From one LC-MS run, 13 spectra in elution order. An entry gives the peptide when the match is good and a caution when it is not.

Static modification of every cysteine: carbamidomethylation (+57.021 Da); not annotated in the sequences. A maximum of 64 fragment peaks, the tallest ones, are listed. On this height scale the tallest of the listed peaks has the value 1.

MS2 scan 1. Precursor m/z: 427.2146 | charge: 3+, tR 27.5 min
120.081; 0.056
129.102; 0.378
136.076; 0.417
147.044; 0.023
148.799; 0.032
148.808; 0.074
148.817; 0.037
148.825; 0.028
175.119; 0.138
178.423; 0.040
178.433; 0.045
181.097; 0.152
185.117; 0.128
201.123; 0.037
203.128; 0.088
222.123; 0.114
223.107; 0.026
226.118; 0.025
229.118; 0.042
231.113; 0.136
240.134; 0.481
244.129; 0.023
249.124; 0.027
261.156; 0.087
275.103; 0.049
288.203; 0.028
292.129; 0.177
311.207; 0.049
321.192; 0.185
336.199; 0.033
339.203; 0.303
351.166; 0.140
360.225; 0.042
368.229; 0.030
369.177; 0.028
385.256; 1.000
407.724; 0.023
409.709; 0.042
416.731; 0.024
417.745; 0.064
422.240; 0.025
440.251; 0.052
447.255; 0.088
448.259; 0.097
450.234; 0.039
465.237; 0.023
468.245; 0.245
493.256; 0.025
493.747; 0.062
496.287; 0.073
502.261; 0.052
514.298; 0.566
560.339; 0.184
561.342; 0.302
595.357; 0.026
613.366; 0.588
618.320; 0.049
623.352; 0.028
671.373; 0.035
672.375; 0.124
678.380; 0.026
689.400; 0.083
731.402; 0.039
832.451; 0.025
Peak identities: 175.119 (y1 +R), 618.320 (y5), 731.402 (y6 +L), 832.451 (y7 +T), 416.731 (y7++), 502.261 (y9++ +GN), 407.724 (y7-H2O++), 465.237 (y8-NH3++), 493.256 (y9-H2O++), 493.747 (y9-NH3++), 249.124 (a2), 120.081 (F immonium)
Best match: EFGNTLEDKAR (prob. 90%)
Protein's organism: Homo sapiens
Neutral mass: 1278.622 Da

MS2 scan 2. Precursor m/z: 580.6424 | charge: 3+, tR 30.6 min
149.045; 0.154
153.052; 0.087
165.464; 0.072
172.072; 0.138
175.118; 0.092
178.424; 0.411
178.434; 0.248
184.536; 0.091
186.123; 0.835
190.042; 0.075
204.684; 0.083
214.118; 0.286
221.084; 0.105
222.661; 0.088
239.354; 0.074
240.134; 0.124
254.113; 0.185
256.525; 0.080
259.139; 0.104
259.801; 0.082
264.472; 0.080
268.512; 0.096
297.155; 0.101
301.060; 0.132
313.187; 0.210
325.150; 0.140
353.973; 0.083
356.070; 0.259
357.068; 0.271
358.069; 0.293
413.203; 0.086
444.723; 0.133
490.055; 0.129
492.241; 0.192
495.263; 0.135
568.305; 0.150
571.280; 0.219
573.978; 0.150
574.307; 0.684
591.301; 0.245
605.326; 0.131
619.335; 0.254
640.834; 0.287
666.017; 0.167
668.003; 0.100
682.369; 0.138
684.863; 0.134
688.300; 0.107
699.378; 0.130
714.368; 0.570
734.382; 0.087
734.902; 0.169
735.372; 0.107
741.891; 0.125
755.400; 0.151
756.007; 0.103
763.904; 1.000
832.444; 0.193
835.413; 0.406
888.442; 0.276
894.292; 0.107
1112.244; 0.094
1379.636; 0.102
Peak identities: 591.301 (y11++), 640.834 (y12++ +V), 714.368 (y13++ +F), 763.904 (y14++ +V), 214.118 (b2 +NV), 313.187 (b3 +V), 682.369 (y13-CH4SO++), 186.123 (a2)
Best match: NVVFVIDKSGSM(+15.99)SGRK (prob. 90%)
Protein's organism: Homo sapiens
Neutral mass: 1738.905 Da

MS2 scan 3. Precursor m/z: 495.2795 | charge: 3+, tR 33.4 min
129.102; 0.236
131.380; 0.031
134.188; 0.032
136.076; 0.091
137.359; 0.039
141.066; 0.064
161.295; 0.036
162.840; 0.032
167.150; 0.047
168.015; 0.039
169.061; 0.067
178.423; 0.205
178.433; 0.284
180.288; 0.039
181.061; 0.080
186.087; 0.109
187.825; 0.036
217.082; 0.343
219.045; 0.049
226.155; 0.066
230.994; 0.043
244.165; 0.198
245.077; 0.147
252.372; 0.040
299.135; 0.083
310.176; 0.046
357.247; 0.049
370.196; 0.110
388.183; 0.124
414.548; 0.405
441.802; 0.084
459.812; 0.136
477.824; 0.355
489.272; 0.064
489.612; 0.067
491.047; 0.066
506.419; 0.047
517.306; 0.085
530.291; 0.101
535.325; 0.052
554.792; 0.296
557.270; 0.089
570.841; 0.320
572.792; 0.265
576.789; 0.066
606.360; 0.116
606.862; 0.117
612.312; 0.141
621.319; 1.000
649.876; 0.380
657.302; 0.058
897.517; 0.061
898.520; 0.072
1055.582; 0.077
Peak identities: 244.165 (y2 +PK), 357.247 (y3 +L), 570.841 (y11++), 606.360 (y12++ +A), 649.876 (y13++ +S), 186.087 (b2 +AN), 129.102 (y1-H2O), 226.155 (y2-H2O), 169.061 (b2-NH3), 489.272 (precursor-H2O+++), 606.862 (y12++ 13C)
Best match: ANSAGATRAVEVLPK (prob. 90%)
Protein's organism: Homo sapiens
Neutral mass: 1482.817 Da

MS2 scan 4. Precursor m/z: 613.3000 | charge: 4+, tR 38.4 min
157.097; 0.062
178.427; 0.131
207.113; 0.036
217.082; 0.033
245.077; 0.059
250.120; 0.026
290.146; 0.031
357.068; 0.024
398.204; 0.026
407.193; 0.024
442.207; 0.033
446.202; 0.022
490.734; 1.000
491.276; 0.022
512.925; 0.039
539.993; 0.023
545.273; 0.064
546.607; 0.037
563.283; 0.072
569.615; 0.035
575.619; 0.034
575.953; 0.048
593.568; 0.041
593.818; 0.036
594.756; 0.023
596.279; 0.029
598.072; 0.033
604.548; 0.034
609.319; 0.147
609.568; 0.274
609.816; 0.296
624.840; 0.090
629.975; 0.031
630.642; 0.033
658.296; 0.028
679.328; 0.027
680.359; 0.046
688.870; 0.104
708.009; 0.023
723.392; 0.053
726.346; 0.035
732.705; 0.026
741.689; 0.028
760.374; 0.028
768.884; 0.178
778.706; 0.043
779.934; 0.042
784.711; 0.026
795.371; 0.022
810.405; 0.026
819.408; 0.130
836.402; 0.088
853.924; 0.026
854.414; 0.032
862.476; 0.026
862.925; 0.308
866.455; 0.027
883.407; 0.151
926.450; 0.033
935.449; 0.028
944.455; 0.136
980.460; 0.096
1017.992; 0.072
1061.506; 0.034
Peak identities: 862.476 (y7), 624.840 (y11++), 688.870 (y12++ +Q), 768.884 (y13++ +C), 512.925 (y13+++), 819.408 (y14++ +T), 546.607 (y14+++), 862.925 (y15++ +S), 575.619 (y15+++), 944.455 (y16++ +Y), 629.975 (y16+++), 1017.992 (y17++ +F), 1061.506 (y18++ +S), 708.009 (y18+++), 741.689 (y19+++ +T), 157.097 (b2 +VG), 563.283 (b6), 726.346 (b7 +Y), 680.359 (y12-NH3++), 760.374 (y13-NH3++), 810.405 (y14-H2O++), 853.924 (y15-H2O++), 854.414 (y15-NH3++), 935.449 (y16-H2O++), 398.204 (b5-H2O), 545.273 (b6-H2O), 795.371 (b8-H2O), 407.193 (int ATSF), 575.953 (y15+++ 13C)
Best match: VGATSFYSTCQSNGKWSNSKLK (prob. 99%)
Protein's organism: Homo sapiens
Neutral mass: 2449.171 Da

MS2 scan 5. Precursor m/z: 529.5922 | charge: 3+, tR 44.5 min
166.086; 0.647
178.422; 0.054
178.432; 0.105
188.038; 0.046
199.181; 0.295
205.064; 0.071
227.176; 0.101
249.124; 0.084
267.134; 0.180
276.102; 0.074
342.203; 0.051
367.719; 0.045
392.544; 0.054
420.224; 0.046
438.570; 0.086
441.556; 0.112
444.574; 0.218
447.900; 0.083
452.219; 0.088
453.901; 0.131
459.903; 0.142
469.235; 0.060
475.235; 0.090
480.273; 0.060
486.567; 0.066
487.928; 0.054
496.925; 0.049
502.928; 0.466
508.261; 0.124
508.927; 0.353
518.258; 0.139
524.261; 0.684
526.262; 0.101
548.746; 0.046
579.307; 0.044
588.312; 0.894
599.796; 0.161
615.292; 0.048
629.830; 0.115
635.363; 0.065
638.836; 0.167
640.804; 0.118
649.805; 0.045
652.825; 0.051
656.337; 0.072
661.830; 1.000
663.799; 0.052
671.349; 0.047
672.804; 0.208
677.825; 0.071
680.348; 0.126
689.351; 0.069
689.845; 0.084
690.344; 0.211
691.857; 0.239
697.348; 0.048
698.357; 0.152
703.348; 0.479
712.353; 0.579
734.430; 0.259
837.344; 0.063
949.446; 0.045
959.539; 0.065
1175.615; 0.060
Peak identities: 526.262 (y10++), 599.796 (y11++ +F), 656.337 (y12++ +L), 691.857 (y13++ +A), 205.064 (b2 +GM(+15.99)), 276.102 (b3 +A), 508.261 (precursor-CH4SO+++)
Best match: GM(+15.99)ALFGEGKAEFTGR (prob. 90%)
Protein's organism: Homo sapiens
Neutral mass: 1585.755 Da

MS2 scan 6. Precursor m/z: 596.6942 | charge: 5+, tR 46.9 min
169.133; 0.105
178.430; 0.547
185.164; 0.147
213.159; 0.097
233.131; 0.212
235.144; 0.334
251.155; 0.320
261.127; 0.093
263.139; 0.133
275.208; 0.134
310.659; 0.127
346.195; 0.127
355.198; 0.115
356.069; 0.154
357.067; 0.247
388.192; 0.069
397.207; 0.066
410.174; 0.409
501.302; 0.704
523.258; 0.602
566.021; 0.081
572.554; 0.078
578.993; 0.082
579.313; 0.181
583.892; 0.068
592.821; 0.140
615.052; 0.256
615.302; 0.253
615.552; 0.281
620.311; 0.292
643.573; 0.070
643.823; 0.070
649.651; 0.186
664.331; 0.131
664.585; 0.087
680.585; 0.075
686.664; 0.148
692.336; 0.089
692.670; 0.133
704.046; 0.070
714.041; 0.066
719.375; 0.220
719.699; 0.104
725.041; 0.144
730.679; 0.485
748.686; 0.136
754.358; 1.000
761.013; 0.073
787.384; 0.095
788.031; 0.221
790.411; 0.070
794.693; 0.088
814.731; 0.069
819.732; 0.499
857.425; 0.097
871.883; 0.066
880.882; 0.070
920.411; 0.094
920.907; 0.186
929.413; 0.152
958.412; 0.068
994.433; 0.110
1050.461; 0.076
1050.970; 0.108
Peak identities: 275.208 (y2 +KK), 501.302 (y4 +PE), 251.155 (y4++), 649.651 (y16+++), 692.336 (y17+++ +Q), 730.679 (y18+++ +D), 754.358 (y19+++ +A), 787.384 (y20+++ +V), 819.732 (y21+++ +P), 857.425 (y22+++ +L), 263.139 (b2 +YV), 410.174 (b3 +M(+15.99)), 523.258 (b4 +L), 620.311 (b5 +P), 719.375 (b6 +V), 790.411 (b7 +A), 235.144 (a2), 583.892 (precursor-CH4SO^5), 233.131 (int M(+15.99)L-CO), 261.127 (int M(+15.99)L), 355.198 (int PEK), 692.670 (y17+++ 13C)
Best match: YVM(+15.99)LPVADQDQCIRHYEGSTVPEKK (prob. 90%)
Protein's organism: Homo sapiens
Neutral mass: 2978.435 Da

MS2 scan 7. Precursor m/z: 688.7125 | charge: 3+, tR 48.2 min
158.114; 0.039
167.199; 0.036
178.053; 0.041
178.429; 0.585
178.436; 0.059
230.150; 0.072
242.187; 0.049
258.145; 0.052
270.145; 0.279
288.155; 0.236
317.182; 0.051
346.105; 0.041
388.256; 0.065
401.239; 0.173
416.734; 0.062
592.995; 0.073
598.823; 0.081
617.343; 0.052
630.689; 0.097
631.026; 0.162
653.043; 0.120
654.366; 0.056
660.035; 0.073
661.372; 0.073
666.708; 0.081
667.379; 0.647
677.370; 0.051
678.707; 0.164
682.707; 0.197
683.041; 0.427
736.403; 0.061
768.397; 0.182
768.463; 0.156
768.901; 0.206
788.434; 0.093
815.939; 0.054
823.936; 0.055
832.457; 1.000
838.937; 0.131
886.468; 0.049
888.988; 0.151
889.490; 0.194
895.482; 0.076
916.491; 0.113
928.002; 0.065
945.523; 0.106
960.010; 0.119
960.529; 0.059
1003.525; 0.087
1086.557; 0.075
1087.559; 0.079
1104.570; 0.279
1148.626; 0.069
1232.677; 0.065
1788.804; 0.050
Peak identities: 388.256 (y3 +IQK), 832.457 (y7), 416.734 (y7++), 1148.626 (y10 +STK), 768.397 (y13++ +CVQ), 888.988 (y15++ +LK), 592.995 (y15+++), 945.523 (y16++ +I), 630.689 (y16+++), 288.155 (b3 +SSI), 401.239 (b4 +L), 788.434 (b7 +KCV), 916.491 (b8 +Q), 1003.525 (b9 +S), 1104.570 (b10 +T), 1232.677 (b11 +K), 838.937 (b15++), 895.482 (b16++ +I), 258.145 (y2-NH3), 768.463 (y7-CH4SO), 736.403 (y13-CH4SO++), 823.936 (y14-NH3++), 270.145 (b3-H2O), 1086.557 (b10-H2O), 886.468 (b16-H2O++), 667.379 (precursor-CH4SO+++), 682.707 (precursor-H2O+++), 683.041 (precursor-NH3+++), 230.150 (int TK), 242.187 (int LK), 317.182 (int STK), 631.026 (y16+++ 13C), 768.901 (y13++ 13C), 889.490 (y15++ 13C), 1087.559 (b10-H2O 13C)
Best match: SSILKCVQSTKPSLM(+15.99)IQK (prob. 99%)
Protein's organism: Homo sapiens
Neutral mass: 2063.116 Da

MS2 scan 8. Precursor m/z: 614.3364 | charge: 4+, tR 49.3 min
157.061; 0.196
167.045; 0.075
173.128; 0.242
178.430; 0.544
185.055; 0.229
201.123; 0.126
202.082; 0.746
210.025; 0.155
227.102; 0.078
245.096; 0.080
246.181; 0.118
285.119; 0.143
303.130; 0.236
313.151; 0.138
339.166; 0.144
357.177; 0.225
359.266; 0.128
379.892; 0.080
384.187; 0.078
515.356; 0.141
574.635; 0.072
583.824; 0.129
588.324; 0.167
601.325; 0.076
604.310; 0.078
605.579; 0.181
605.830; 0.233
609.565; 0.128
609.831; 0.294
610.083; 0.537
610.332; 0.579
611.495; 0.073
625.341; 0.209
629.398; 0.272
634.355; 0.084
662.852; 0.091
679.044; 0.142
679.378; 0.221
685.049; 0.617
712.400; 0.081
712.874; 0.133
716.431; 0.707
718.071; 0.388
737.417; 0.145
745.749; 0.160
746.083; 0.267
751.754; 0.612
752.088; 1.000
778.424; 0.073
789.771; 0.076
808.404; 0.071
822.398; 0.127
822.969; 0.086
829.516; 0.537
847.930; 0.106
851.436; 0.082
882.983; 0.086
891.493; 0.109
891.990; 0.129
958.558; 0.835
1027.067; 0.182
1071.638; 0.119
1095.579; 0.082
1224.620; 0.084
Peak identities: 246.181 (y2 +VK), 359.266 (y3 +I), 515.356 (y5 +GV), 629.398 (y6 +N), 716.431 (y7 +S), 829.516 (y8 +L), 958.558 (y9 +E), 1071.638 (y10 +L), 822.969 (y15++), 891.493 (y16++ +H), 1027.067 (y19++ +ASL), 685.049 (y19+++), 718.071 (y20+++ +V), 751.754 (y21+++ +T), 789.771 (y22+++ +N), 202.082 (b2 +SN), 303.130 (b3 +T), 882.983 (y16-NH3++), 185.055 (b2-NH3), 285.119 (b3-H2O), 384.187 (b4-H2O), 609.831 (precursor-H2O++++), 610.083 (precursor-NH3++++), 173.128 (int TV-CO), 201.123 (int TV), 610.332 (precursor-NH3++++ 13C), 752.088 (y21+++ 13C), 891.990 (y16++ 13C)
Best match: SNTVASLHTEKNTLELSNGVIVK (prob. 99%)
Protein's organism: Homo sapiens
Neutral mass: 2453.316 Da

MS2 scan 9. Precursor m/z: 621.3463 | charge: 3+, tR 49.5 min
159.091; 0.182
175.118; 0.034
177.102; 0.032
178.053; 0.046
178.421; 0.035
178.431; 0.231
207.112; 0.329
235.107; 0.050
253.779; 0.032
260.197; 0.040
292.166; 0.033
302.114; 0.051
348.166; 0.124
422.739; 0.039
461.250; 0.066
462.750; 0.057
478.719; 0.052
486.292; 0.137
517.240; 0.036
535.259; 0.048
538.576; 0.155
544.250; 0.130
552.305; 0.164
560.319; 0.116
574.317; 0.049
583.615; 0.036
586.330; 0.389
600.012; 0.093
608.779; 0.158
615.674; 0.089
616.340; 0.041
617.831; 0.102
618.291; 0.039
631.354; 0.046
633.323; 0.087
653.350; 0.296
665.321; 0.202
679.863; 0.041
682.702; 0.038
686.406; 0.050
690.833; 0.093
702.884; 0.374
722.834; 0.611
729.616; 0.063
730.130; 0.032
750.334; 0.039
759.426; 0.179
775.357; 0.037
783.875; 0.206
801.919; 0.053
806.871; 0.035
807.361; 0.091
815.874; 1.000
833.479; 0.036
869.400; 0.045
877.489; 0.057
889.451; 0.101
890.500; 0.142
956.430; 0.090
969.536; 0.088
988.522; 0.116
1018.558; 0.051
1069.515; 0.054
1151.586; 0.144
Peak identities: 260.197 (y2 +IK), 486.292 (y4 +PE), 686.406 (y6 +TV), 833.479 (y7 +F), 890.500 (y8 +G), 1018.558 (y9 +Q), 422.739 (b7++), 801.919 (b14++), 679.863 (b12-H2O++), 600.012 (precursor-CH4SO+++), 615.674 (precursor-NH3+++)
Best match: RM(+15.99)KALVEQGFTVPEIK (prob. 90%)
Protein's organism: Homo sapiens
Neutral mass: 1861.017 Da

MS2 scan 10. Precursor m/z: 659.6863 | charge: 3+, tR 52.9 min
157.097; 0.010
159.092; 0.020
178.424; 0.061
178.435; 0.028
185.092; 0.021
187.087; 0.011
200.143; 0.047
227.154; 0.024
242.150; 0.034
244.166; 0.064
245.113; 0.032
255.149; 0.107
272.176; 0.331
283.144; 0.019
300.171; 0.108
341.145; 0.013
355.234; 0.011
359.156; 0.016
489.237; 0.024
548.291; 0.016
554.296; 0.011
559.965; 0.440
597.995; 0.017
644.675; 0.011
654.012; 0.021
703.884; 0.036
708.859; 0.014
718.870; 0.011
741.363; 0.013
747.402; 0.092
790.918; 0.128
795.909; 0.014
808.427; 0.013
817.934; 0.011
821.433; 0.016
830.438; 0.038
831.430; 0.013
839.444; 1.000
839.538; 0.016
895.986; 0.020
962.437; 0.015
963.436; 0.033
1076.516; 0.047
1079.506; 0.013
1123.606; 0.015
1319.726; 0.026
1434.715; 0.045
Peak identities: 244.166 (y2 +PK), 1123.606 (y10), 1319.726 (y12 +PV), 703.884 (y13++ +S), 747.402 (y14++ +S), 790.918 (y15++ +S), 839.444 (y16++ +P), 559.965 (y16+++), 895.986 (y17++ +L), 300.171 (b2 +WL), 830.438 (y16-H2O++), 272.176 (a2), 654.012 (precursor-NH3+++), 157.097 (int PS-CO), 185.092 (int PS), 359.156 (int PSSS), 159.092 (W immonium)
Best match: WLPSSSPVTGYRVTTTPK (prob. 90%)
Protein's organism: Homo sapiens
Neutral mass: 1976.037 Da

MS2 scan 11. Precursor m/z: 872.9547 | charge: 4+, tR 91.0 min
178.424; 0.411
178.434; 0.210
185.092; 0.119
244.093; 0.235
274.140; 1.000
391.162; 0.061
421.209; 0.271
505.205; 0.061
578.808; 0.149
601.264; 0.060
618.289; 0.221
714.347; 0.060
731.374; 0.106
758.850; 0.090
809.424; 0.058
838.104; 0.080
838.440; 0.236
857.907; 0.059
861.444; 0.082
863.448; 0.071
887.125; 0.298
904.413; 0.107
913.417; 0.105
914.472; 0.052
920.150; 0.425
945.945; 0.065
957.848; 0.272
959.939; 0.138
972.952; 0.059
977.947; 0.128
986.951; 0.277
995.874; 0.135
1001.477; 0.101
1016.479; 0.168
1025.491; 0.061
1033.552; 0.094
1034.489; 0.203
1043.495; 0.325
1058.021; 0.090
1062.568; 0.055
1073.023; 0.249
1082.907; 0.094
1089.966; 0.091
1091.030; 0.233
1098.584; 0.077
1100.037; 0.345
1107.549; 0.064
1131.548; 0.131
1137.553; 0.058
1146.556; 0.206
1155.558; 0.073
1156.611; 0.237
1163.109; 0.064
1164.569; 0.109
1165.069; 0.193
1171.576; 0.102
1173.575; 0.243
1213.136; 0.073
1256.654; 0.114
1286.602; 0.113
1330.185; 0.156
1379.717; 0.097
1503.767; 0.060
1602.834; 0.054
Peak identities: 1156.611 (y11), 578.808 (y11++), 1062.568 (y19++), 1213.136 (y22++ +TEA), 1256.654 (y23++ +S), 838.104 (y23+++), 887.125 (y24+++ +F), 1379.717 (y25++ +V), 920.150 (y25+++), 957.848 (y26+++ +I), 1033.552 (y28+++ +NL), 244.093 (b2 +DQ), 391.162 (b3 +F), 505.205 (b4 +N), 618.289 (b5 +L), 731.374 (b6 +I), 1330.185 (b24++), 601.264 (b5-NH3), 714.347 (b6-NH3), 838.440 (y23+++ 13C)
Best match: DQFNLIVFSTEATQWRPSLVPASAENVNKAR (prob. 90%)
Protein's organism: Homo sapiens
Neutral mass: 3487.790 Da

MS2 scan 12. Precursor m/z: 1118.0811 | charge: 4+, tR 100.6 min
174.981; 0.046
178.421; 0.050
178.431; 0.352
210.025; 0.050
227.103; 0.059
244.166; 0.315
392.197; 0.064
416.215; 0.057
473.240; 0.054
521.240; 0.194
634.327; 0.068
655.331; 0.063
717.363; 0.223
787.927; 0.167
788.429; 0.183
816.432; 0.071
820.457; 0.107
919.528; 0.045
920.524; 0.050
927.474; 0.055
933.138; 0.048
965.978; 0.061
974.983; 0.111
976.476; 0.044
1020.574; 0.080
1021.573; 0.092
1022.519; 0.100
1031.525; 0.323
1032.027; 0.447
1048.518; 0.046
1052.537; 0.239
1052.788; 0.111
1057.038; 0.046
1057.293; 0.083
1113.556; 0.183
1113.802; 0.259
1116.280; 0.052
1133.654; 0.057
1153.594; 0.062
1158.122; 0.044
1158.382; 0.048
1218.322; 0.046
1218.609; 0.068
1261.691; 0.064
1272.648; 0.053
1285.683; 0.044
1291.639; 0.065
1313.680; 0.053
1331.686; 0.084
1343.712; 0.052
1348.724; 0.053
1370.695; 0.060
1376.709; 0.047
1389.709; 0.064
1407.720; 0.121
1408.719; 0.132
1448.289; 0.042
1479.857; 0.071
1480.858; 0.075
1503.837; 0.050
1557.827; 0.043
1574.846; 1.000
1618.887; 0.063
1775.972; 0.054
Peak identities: 244.166 (y2 +PK), 820.457 (y7), 919.528 (y8 +V), 1020.574 (y9 +T), 1133.654 (y10 +L), 1574.846 (y14), 787.927 (y14++), 473.240 (b4), 1407.720 (b12), 974.983 (b17++), 1031.525 (b18++ +I), 1153.594 (b20++ +PF), 1291.639 (b22++ +FE), 1557.827 (y14-NH3), 1389.709 (b12-H2O), 965.978 (b17-H2O++), 1022.519 (b18-H2O++), 1218.609 (b21-NH3++), 227.103 (int PE), 392.197 (int PFF), 416.215 (int TVSQ), 521.240 (int PFFE), 634.327 (int PFFEI), 655.331 (int PEDSLI), 788.429 (y14++ 13C), 920.524 (y8 13C), 1021.573 (y9 13C), 1032.027 (b18++ 13C), 1408.719 (b12 13C)
Best match: FPEVDVLTKYSQPEDSLIPFFEITVPESQLTVSQFTLPK (prob. 90%)
Protein's organism: Homo sapiens
Neutral mass: 4468.295 Da

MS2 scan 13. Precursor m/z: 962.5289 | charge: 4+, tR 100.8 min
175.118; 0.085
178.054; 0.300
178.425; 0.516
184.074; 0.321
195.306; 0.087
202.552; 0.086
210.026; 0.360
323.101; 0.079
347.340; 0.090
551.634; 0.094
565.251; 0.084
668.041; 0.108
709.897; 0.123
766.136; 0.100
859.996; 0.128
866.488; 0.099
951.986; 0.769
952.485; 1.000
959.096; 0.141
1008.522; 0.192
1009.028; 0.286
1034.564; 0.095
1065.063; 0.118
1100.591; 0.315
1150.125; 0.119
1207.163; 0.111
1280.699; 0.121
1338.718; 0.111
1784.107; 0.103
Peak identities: 175.118 (y1 +R), 951.986 (y16++), 1008.522 (y17++ +I), 1065.063 (y18++ +L), 1100.591 (y19++ +A), 1150.125 (y20++ +V), 1338.718 (y23++ +TYL), 859.996 (b16++), 709.897 (b13-NH3++), 952.485 (y16++ 13C), 1009.028 (y17++ 13C)
Best match: VHANPLLIDVVTYLVALIPEPSAQQLREIFNM(+15.99)AR (prob. 60%)
Neutral mass: 3846.086 Da

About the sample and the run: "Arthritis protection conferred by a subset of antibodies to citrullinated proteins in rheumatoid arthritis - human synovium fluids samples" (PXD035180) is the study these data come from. The sample analysed here came from Homo sapiens. Recorded for this sample: material: synovial fluid, immunoprecipitated; clinical group: rheumatoid arthritis. Protein cleavage by trypsin. Mass spectrometer: Orbitrap Fusion Lumos. Fragmentation method: HCD.